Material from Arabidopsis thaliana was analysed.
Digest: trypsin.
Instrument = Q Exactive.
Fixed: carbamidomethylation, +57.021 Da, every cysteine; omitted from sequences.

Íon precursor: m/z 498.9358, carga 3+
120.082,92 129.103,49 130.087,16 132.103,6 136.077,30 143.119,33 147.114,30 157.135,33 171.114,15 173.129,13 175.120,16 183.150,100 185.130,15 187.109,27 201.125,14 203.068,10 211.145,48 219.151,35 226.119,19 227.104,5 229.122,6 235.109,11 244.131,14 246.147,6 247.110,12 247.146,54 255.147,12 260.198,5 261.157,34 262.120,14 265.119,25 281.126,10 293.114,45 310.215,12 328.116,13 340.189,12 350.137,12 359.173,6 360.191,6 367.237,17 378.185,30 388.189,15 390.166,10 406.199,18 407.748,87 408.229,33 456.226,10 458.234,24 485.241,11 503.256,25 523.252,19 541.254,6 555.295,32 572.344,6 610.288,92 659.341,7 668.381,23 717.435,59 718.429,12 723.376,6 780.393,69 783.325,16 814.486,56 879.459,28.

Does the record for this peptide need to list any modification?
No, none.

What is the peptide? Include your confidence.
  EYIPIVGISDFNK, 99%

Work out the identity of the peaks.
y1 (147.114), y2 (261.157), y3 (408.229), y4 (523.252), y5 (610.288), y6 (723.376), y7 (780.393), y8 (879.459), b2 (293.114), b3 (406.199), b4 (503.256), y1-H2O (129.103), y1-NH3 (130.087), y2-NH3 (244.131), b3-H2O (388.189), b4-H2O (485.241), a2 (265.119), int PIV (310.215), int SDF (350.137), int PIVG (367.237), immonium F (120.082), immonium Y (136.077)

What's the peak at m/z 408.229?
The ion observed at m/z 408.229 is y3. It represents the last 3 residues (FNK), charge 1+.